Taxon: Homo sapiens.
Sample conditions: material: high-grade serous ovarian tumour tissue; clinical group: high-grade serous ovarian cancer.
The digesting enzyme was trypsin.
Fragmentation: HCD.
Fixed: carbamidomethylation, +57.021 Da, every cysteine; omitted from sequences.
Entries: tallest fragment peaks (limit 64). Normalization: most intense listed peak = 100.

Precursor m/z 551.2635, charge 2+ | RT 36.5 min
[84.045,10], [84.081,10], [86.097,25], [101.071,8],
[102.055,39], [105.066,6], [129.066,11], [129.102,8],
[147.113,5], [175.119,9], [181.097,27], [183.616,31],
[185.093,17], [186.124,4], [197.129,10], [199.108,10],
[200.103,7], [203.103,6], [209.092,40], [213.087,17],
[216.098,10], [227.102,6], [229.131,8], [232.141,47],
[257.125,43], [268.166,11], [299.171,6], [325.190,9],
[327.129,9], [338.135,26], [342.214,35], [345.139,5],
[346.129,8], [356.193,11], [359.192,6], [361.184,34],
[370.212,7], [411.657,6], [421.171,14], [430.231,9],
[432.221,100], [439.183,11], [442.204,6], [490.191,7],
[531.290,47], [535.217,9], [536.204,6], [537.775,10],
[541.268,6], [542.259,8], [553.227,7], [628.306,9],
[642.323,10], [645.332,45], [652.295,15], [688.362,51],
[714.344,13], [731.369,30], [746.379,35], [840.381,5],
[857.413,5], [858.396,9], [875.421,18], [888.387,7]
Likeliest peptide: EPETNVAEGR
Posterior probability: 99%
Calculated mass: 1100.5098 Da
Cleavages seen: 8 of 9
Species: Homo sapiens
Precursor neutral mass: 1100.512 Da
Stretches of unproven order: E1-P2
Matched peaks: {"84.045": "immonium E-H2O", "102.055": "a1", "175.119": "y1", "199.108": "a2", "209.092": "b2-H2O", "216.098": "TN internal", "227.102": "b2", "232.141": "y2", "327.129": "ETN-H2O internal", "338.135": "b3-H2O", "345.139": "ETN internal", "361.184": "y3", "432.221": "y4", "439.183": "b4-H2O", "531.290": "y5", "542.259": "parent-H2O++", "553.227": "b5-H2O", "628.306": "y6-NH3", "645.332": "y6", "652.295": "b6-H2O", "746.379": "y7", "857.413": "y8-H2O", "858.396": "y8-NH3", "875.421": "y8"}